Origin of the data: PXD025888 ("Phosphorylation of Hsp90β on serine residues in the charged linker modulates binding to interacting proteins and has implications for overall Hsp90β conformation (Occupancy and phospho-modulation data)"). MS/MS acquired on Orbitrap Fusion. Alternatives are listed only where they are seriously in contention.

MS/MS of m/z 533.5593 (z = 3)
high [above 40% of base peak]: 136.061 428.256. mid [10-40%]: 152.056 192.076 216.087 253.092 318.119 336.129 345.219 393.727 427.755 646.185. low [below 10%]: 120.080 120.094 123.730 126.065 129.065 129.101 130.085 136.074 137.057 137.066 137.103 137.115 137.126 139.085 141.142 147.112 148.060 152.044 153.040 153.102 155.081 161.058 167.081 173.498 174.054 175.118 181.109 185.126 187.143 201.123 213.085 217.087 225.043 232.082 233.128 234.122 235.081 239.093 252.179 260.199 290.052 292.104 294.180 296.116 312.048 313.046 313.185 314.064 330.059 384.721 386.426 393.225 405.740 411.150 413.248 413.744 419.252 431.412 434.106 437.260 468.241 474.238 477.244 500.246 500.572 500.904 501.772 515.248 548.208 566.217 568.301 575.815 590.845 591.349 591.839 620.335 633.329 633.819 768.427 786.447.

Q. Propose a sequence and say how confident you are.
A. HDT[Phospho]PDPS[Phospho]PLR[Label:13C(6)15N(4)]GAR[Label:13C(6)15N(4)]
Match confidence: very high
Other possibilities: n/a

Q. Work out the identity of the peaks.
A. y1 185.126 | y3 313.185 | y6 2+ 345.219 | y8 2+ 477.244 | b2 253.092 | b3 434.106 | b5 646.185 | y8-H3PO4 2+ 428.256 | y8-H2O 2+ 468.241 | b2-H2O 235.081 | b3-H3PO4 336.129 | b5-H3PO4 548.208 | precursor-H3PO4 3+ 500.904

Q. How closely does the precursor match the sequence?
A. Calc. m/z 533.5591, error +0.4 ppm.